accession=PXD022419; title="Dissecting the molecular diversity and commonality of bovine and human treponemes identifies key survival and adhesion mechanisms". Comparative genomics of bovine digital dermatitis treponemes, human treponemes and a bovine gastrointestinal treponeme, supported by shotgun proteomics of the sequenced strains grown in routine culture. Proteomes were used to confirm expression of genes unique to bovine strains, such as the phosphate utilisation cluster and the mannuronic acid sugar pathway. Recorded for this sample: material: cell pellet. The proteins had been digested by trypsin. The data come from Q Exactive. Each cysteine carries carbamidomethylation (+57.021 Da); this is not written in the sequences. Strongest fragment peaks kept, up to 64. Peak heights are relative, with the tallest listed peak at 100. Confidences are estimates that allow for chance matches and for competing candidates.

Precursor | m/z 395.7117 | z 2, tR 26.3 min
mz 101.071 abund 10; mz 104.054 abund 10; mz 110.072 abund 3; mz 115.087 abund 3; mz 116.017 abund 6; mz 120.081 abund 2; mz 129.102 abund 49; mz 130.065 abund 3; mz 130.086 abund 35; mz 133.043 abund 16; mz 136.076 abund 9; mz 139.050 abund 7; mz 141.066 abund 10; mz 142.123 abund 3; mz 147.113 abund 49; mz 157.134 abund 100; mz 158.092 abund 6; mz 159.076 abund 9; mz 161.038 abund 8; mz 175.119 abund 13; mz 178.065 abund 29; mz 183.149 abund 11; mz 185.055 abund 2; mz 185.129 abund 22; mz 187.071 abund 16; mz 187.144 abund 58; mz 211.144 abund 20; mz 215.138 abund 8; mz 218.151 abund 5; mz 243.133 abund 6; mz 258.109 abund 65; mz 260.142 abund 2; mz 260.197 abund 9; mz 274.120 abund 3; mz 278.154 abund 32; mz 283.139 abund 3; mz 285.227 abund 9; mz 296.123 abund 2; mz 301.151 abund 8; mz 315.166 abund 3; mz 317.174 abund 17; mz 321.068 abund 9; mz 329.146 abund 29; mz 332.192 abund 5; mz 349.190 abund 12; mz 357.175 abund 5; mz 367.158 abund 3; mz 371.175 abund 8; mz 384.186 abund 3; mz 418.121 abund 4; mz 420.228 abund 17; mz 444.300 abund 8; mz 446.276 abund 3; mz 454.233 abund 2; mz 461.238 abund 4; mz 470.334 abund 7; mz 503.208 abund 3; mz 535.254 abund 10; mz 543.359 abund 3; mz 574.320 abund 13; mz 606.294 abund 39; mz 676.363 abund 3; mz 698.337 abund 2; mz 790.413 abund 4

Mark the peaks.
- 147.11: y1
- 278.15: y2
- 349.19: y3
- 420.23: y4
- 535.25: y5
- 606.29: y6
- 185.13: b2
- 129.10: y1-H2O
- 130.09: y1-NH3
- 260.14: y2-H2O
- 157.13: a2
- 790.41: p
- 258.11: internal-ADA
- 274.12: internal-AAM
- 329.15: internal-ADAA
- 104.05: imm M

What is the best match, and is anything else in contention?
* ALADAAMK: 99%

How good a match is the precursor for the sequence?
Calc. m/z 395.7100, error +4.3 ppm.